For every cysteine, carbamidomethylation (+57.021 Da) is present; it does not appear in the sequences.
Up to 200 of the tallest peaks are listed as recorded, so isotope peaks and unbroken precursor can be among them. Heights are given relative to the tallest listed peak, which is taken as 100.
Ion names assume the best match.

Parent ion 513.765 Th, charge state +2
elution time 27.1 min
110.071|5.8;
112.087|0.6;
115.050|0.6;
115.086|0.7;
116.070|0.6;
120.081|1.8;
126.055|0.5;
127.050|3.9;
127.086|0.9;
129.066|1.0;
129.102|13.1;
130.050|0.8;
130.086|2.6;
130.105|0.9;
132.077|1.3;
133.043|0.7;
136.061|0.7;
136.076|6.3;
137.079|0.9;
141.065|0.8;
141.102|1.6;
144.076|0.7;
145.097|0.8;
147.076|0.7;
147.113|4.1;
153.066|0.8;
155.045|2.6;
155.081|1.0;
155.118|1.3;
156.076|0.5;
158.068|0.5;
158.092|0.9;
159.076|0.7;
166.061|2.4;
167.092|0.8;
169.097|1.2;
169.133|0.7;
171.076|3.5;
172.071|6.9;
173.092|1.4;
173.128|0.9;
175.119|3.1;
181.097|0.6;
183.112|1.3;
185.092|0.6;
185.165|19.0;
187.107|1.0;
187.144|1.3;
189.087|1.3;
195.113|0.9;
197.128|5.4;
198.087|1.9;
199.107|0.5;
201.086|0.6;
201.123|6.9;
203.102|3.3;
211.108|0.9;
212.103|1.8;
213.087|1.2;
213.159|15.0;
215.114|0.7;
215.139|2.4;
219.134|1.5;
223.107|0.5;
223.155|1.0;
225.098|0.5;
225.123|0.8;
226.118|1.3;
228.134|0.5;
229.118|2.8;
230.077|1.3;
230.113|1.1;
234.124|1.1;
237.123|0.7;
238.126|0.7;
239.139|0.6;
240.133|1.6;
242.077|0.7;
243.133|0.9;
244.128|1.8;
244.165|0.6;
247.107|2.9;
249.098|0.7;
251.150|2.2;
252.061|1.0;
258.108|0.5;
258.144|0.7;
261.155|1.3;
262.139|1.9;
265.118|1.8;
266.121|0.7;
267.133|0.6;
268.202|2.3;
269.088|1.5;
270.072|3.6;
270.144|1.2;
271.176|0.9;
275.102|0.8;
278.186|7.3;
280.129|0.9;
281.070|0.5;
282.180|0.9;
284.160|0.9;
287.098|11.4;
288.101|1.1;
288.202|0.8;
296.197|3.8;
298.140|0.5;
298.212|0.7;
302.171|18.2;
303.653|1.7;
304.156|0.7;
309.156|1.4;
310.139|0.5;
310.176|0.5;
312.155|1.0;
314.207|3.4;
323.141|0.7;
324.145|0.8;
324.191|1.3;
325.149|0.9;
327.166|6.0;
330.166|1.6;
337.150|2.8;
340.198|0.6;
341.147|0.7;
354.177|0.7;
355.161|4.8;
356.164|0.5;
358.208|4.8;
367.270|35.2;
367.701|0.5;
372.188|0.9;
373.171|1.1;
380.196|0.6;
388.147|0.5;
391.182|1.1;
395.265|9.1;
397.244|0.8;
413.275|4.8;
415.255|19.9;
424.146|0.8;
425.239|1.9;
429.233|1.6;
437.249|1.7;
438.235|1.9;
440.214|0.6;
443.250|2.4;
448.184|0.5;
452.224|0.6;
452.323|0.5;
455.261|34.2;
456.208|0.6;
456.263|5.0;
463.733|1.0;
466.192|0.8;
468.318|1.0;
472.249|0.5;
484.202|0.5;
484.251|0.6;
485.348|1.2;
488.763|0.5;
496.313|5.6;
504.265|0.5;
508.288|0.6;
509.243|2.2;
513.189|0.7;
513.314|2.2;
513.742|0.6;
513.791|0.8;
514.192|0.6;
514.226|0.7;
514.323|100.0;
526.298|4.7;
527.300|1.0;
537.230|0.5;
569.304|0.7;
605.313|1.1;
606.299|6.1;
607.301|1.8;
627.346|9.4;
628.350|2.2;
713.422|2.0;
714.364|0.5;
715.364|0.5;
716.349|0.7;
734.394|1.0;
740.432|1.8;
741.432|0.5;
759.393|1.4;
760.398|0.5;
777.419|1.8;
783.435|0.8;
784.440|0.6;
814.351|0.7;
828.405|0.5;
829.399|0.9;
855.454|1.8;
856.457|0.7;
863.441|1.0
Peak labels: 147.11 y1, 261.16 y2, 358.21 y3, 455.26 y4, 526.30 y5, 627.35 y6, 740.43 y7, 855.45 y8, 172.07 b2, 287.10 b3, 129.10 y1-H2O, 130.09 y1-NH3, 244.13 y2-NH3, 340.20 y3-H2O, 437.25 y4-H2O, 438.24 y4-NH3, 155.05 b2-NH3, 269.09 b3-H2O, 270.07 b3-NH3, 484.20 b5-NH3, 144.08 a2, 270.14 TAP internal, 309.16 PPN internal, 312.16 DIT-H2O internal, 330.17 DIT internal, 130.11 y1-H2O isotope, 288.10 b3 isotope, 456.26 y4 isotope, 527.30 y5 isotope, 628.35 y6 isotope, 741.43 y7 isotope, 856.46 y8 isotope
Assignment: GNDITAPPNK
Conf.: 0.99
Modifications: none; Elemental formula: C43H71N13O16; Calculated monoisotopic mass: 1025.5142 Da; Cleavages seen: 8 of 9; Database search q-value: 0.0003; Protein: Microtubule-associated protein 4 (MAP4, P36225); Location: 629-638; Species: Bos taurus; Peptide ends: one end was not made by the enzyme; Order not fixed by the main ion series: G1-N2

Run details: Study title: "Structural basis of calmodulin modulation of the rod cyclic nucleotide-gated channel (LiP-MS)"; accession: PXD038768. The sample derives from Bos taurus. enzyme=trypsin. The instrument was Orbitrap Exploris 480, and the fragmentation method was HCD.